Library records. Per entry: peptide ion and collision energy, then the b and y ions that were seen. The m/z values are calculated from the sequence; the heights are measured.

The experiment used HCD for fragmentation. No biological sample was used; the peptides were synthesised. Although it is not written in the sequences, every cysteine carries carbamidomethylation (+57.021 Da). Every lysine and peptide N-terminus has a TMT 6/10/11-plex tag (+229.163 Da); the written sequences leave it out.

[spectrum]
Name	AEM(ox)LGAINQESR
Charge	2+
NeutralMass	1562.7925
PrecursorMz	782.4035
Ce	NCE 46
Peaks
1045.555,10 "b8"
987.522,180 "y9"
874.438,280 "y8"
818.428,120 "b6"
817.416,90 "y7"
747.391,130 "b5"
746.379,90 "y6"
690.369,30 "b4"
633.295,130 "y5"
577.285,170 "b3"
519.252,130 "y4"
430.250,999 "b2"
409.212,60 "y7²⁺"
391.194,120 "y3"
301.207,849 "b1"
262.151,959 "y2"
175.119,799 "y1"

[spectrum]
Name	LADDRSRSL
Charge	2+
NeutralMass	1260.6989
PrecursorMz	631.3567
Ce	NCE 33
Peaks
919.459,70 "y8"
800.446,50 "b5"
733.395,559 "y6"
644.345,789 "b4"
618.368,669 "y5"
565.809,629 "b8²⁺"
529.318,999 "b3"
522.293,549 "b7²⁺"
462.267,80 "y4"
414.291,70 "b2"
367.201,50 "y6²⁺"
343.254,160 "b1"
219.134,40 "y2"

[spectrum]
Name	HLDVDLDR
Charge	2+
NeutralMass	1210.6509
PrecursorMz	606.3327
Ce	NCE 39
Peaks
1037.547,160 "b7"
922.520,30 "b6"
845.436,200 "y7"
809.435,460 "b5"
732.352,90 "y6"
694.409,80 "b4"
617.325,420 "y5"
595.340,480 "b3"
519.277,30 "b7²⁺"
518.257,30 "y4"
480.313,120 "b2"
405.221,160 "b5²⁺"
403.230,769 "y3"
367.229,360 "b1"
347.708,40 "b4²⁺"
290.146,40 "y2"
175.119,999 "y1"

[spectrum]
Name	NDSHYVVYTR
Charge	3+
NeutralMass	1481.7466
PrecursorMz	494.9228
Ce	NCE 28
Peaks
846.394,10 "b5"
800.430,549 "y6"
683.331,350 "b4"
637.367,799 "y5"
546.272,480 "b3"
538.298,639 "y4"
522.769,100 "b7²⁺"
512.764,290 "y8²⁺"
473.235,270 "b6²⁺"
469.248,80 "y7²⁺"
459.240,599 "b2"
439.230,220 "y3"
423.701,619 "b5²⁺"
400.719,10 "y6²⁺"
344.213,20 "b1"
342.169,999 "b4²⁺"
276.167,20 "y2"
175.119,70 "y1"

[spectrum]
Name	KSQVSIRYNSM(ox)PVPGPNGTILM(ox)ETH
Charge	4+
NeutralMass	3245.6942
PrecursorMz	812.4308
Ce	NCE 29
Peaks
1282.610,210 "y12"
1185.557,10 "y11"
1128.535,30 "y10"
1060.090,20 "b15²⁺"
1031.483,20 "y9"
1031.216,20 "b24³⁺"
983.053,260 "b13²⁺"
933.519,10 "b12²⁺"
917.440,10 "y8"
905.507,10 "b21³⁺"
884.993,100 "b11²⁺"
867.812,10 "b20³⁺"
830.118,30 "b19³⁺"
811.475,10 "b10²⁺"
796.435,260 "b18³⁺"
777.428,10 "b17³⁺"
759.371,10 "y6"
707.063,50 "b15³⁺"
655.705,999 "b13³⁺"
641.808,240 "y12²⁺"
622.682,50 "b12³⁺"
590.331,160 "b11³⁺"
564.771,40 "y10²⁺"
533.202,20 "y4"
401.763,10 "b3²⁺"
386.167,10 "y3"
257.124,40 "y2"
156.077,110 "y1"

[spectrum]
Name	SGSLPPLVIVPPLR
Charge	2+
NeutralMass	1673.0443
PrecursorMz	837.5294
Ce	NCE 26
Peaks
1499.940,50 "b13"
1357.857,90 "y13"
1300.835,20 "y12"
1213.803,90 "y11"
1192.750,360 "b10"
1100.719,979 "y10"
1093.682,100 "b9"
1003.666,90 "y9"
980.598,90 "b8"
881.529,50 "b7"
793.529,50 "y7"
694.461,70 "y6"
671.393,50 "b5"
581.377,70 "y5"
574.340,999 "b4"
550.863,130 "y10²⁺"
482.309,290 "y4"
461.256,190 "b3"
374.224,50 "b2"
317.202,80 "b1"
175.119,80 "y1"

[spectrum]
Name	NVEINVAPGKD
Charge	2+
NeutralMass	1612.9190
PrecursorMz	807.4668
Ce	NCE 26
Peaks
1270.720,140 "y10"
1171.652,180 "y9"
1042.609,230 "y8"
969.557,829 "b7"
929.525,340 "y7"
898.520,400 "b6"
815.482,140 "y6"
799.451,929 "b5"
740.948,460 "b10²⁺"
716.414,450 "y5"
685.408,210 "b4"
645.377,999 "y4"
572.324,300 "b3"
443.282,190 "b2"
344.213,160 "b1"